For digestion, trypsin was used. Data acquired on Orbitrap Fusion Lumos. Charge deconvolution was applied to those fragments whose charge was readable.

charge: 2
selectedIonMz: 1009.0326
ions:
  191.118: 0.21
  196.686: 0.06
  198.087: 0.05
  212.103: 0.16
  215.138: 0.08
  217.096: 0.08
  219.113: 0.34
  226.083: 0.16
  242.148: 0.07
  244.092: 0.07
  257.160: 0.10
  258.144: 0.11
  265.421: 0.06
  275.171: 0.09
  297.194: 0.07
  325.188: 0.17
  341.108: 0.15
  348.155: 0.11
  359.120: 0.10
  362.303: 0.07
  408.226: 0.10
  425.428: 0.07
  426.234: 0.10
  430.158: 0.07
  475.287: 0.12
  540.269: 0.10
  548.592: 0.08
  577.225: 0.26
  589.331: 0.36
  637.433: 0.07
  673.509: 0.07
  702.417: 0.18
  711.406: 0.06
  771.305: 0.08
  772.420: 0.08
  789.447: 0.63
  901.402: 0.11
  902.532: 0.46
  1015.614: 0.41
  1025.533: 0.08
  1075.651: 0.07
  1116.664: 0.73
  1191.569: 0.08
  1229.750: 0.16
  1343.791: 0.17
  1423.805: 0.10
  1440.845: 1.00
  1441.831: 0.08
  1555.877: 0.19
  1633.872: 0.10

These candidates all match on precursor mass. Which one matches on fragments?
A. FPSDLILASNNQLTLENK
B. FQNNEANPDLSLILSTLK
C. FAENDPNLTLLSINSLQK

Candidate C. Count of matched b and y ions: 0 for A, 0 for B and 16 for C.

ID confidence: 0.99
What each peak is: 191.118 a2; 212.103 internal-PN; 215.138 internal-LT; 219.113 b2; 226.083 internal-EN-18; 242.148 internal-LQ; 244.092 internal-EN; 257.160 y2-18; 258.144 y2-17; 275.171 y2; 325.188 internal-PNL; 341.108 internal-END-18; 348.155 b3; 359.120 internal-END; 426.234 internal-PNLT; 430.158 internal-AEND; 475.287 y4; 577.225 b5; 589.331 y5; 702.417 y6; 772.420 y7-17; 789.447 y7; 901.402 b8; 902.532 y8; 1015.614 y9; 1116.664 y10; 1229.750 y11; 1343.791 y12; 1423.805 y13-17; 1440.845 y13; 1555.877 y14